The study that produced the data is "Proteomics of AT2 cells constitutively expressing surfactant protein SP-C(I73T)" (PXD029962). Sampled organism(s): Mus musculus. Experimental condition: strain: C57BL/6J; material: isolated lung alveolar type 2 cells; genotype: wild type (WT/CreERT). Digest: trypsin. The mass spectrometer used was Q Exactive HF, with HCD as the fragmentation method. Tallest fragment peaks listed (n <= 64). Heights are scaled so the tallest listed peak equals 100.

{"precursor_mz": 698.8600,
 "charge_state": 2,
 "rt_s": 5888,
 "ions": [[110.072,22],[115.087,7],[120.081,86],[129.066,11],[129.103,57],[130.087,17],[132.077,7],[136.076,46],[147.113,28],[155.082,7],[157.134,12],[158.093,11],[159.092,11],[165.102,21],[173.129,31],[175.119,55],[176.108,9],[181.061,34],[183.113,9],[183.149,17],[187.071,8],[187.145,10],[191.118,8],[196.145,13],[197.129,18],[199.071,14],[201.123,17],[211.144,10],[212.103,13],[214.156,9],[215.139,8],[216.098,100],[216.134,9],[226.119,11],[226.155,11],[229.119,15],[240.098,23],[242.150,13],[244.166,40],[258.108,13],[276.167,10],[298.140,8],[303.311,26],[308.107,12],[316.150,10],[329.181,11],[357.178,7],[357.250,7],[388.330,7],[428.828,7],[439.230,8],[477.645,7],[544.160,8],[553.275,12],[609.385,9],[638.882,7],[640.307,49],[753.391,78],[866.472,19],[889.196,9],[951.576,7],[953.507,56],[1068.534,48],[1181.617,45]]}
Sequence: SQLDSILSNYTR
Certainty: very high, 99%
Modifications: none
Chemical formula: C59H97N17O22
Monoisotopic mass: 1395.6994 Da
Mass error: +4.3 ppm
Explained intensity: 51%
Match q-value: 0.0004
Protein's organism: Mus musculus
Neutral mass: 1395.705 Da
Order not fixed by the main ion series: S1-Q2
Assignments: 136.076 [Imm-Y], 158.093 [y1-NH3], 173.129 [int(SI-CO)], 175.119 [y1], 183.113 [int(SI-H2O)], 199.071 [b2-NH3], 201.123 [int(SI)], 214.156 [int(QL-CO)], 216.098 [b2], 229.119 [int(LD)], 242.150 [int(QL)], 276.167 [y2], 298.140 [int(LDS-H2O)], 316.150 [int(LDS)], 329.181 [b3], 357.178 [int(QLD)], 439.230 [y3], 553.275 [y4], 640.307 [y5], 753.391 [y6], 866.472 [y7], 953.507 [y8], 1068.534 [y9], 1181.617 [y10]